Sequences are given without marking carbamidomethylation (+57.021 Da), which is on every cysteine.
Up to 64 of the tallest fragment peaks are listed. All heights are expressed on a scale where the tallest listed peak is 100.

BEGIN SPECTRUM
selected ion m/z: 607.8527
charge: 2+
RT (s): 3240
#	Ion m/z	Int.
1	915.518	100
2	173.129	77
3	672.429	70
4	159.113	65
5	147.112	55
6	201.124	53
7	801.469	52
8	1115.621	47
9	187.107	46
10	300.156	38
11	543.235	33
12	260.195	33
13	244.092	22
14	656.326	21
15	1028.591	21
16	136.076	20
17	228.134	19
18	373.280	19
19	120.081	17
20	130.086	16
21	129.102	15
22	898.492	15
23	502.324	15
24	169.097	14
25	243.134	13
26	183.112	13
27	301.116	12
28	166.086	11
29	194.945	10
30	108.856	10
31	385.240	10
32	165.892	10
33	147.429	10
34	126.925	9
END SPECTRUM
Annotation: 147.112 -> y1 | 260.195 -> y2 | 373.280 -> y3 | 502.324 -> y4 | 672.429 -> y6 | 801.469 -> y7 | 915.518 -> y8 | 1028.591 -> y9 | 1115.621 -> y10 | 187.107 -> b2 | 129.102 -> y1-18 | 130.086 -> y1-17 | 898.492 -> y8-17 | 169.097 -> b2-18 | 159.113 -> a2 | 173.129 -> int(SL-28) | 183.112 -> int(SL-18) | 201.124 -> int(SL) | 228.134 -> int(LN) | 243.134 -> int(LE) | 244.092 -> int(NE) | 300.156 -> int(EGL)
Proposed peptide: VSLNEGLEIIK
How sure: 0.99
Other candidates: -
Calculated mass: 1213.6918 Da; Backbone bonds with an ion: 9 of 10; Species: Bacillus amyloliquefaciens; Order not shown by the fragments: G6-L7

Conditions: The sample was prepared from Bacillus amyloliquefaciens. The protein sample was treated with trypsin for digestion. MS instrument: Q Exactive.